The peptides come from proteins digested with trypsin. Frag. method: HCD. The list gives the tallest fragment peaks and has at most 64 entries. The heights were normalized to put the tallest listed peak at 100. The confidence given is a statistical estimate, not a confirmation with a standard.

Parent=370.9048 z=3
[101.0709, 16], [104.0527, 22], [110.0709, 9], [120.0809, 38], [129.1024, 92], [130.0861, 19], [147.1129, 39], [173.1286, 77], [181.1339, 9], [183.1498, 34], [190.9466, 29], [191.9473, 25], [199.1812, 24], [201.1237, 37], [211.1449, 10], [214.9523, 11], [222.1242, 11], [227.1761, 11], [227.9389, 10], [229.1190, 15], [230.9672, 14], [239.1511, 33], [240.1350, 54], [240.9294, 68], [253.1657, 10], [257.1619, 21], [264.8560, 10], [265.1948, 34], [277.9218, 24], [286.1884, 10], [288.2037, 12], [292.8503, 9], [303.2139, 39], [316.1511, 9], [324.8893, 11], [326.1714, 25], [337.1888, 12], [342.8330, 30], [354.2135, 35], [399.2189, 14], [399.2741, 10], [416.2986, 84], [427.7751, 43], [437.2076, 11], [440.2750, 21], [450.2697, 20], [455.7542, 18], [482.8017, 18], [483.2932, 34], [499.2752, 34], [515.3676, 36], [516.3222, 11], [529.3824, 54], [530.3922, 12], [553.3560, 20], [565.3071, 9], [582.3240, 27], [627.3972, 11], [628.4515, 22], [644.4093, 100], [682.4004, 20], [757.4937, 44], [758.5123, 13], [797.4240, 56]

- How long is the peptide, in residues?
  9 residues.

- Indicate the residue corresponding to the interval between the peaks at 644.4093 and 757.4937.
  The difference is 113.0844, which corresponds to leucine or isoleucine (L/I), residue mass 113.0841.

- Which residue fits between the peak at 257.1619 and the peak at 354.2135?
  The spacing comes out at 97.0516. That corresponds to proline (P), residue mass 97.0528.

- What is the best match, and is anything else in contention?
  {"KQPLDLIRK": "almost certain"}

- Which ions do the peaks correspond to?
  101.07 Q immonium; 120.08 b2-H2O++; 129.10 y1-H2O; 130.09 y1-NH3; 147.11 y1; 183.15 internal PL-CO; 199.18 internal LI-CO; 201.12 internal LD-CO; 211.14 internal PL; 227.18 internal LI; 229.12 internal LD; 239.15 b2-H2O; 240.14 b2-NH3; 257.16 b2; 265.19 y4++; 286.19 y2-NH3; 303.21 y2; 326.17 internal PLD; 337.19 b3-NH3; 354.21 b3; 399.27 y3-NH3; 416.30 y3; 427.78 y7++; 450.27 b4-NH3; 482.80 b8++; 483.29 y8-NH3++; 529.38 y4; 582.32 b5; 644.41 y5; 757.49 y6

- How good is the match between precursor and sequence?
  Against the calculated m/z of 370.9046, the error is +0.4 ppm.